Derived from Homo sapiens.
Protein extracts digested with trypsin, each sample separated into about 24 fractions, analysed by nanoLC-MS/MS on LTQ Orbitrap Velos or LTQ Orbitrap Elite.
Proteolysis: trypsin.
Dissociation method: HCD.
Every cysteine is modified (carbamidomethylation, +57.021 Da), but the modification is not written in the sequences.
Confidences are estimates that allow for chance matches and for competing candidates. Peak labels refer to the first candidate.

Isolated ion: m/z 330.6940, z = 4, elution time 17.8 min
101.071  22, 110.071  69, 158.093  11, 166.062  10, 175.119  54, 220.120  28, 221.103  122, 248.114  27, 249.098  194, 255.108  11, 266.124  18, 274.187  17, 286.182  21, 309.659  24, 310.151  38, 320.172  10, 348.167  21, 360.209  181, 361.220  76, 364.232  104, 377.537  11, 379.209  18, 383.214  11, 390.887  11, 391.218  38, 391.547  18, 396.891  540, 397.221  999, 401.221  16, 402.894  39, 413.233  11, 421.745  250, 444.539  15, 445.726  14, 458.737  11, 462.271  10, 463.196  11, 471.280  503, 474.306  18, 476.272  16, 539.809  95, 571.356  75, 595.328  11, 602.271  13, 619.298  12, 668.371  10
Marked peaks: y1 at 175.12, y2 at 274.19, y3 at 361.22, y4 at 474.31, y5 at 571.36, y5^2 at 286.18, y6^2 at 364.23, y7^2 at 421.75, y8^2 at 471.28, y9^2 at 539.81, y9^3 at 360.21, y10^3 at 402.89, b3 at 379.21, y1-17 at 158.09, y7-17^2 at 413.23, y8-18^2 at 462.27, y10-17^2 at 595.33, internal QH at 266.12, immonium Q at 101.07, immonium H at 110.07
Peptide candidates:
1) LQHVDRPLSVR: 99%
Bonds covered: 10 of 10
Protein: Platelet-derived growth factor receptor beta (PDGFRB, P09619)
Position in protein: 497-507